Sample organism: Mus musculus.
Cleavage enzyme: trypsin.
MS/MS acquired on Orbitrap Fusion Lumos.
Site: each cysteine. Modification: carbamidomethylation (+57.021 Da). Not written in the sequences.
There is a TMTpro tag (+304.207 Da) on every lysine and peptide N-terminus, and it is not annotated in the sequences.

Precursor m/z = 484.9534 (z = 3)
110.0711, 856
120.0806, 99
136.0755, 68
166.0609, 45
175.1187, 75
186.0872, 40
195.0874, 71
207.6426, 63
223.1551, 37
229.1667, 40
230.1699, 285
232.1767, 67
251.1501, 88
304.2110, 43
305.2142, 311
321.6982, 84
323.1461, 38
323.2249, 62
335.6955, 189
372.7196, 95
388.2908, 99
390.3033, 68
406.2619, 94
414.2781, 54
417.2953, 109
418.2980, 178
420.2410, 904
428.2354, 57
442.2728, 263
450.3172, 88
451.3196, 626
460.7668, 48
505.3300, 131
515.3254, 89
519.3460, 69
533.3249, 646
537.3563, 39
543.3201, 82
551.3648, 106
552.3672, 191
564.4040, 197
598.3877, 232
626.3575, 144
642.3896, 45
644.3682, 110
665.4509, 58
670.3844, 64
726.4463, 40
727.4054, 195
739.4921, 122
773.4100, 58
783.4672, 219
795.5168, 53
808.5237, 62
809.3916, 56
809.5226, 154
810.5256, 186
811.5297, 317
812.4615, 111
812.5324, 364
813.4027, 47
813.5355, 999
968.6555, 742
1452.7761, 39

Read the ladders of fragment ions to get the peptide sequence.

Charge 3+ and m/z 484.9534 put the neutral mass of the precursor at 1451.838 Da.

y ladder, read from the C-terminal end, beginning with water plus a proton (19.018):
y1 451.3196: +432.3018 = K(+304.21)
y2 598.3877: +147.0681 = F
y3 726.4463: +128.0586 = Q
y4 783.4672: +57.0209 = G
Delta mass, final y ion to intact peptide (MH+): 669.38 = an open gap

The b ladder begins at 1.007 (a proton) and is read from the N-terminus:
b1 420.2410: +419.2337 = D with the terminal +304.21
b2 533.3249: +113.0839 = L/I
b3 670.3844: +137.0595 = H
b4 727.4054: +57.0210 = G
Final b -> MH+ less water: 707.43 = an open gap

So the match is DIHGQFK, and its mass works out to 1451.838 Da. Telling L from I takes more than these masses.

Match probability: 99%
Peak labels: [(451.32, "y1+"), (598.39, "y2+"), (726.45, "y3+"), (783.47, "y4+"), (460.77, "y5++"), (420.24, "b1+"), (533.32, "b2+"), (670.38, "b3+"), (335.70, "b3++"), (727.41, "b4+"), (428.24, "b5++"), (505.33, "a2+"), (642.39, "a3+"), (323.15, "int. HGQ"), (110.07, "immonium H"), (120.08, "immonium F"), (305.21, "cleaved tag")]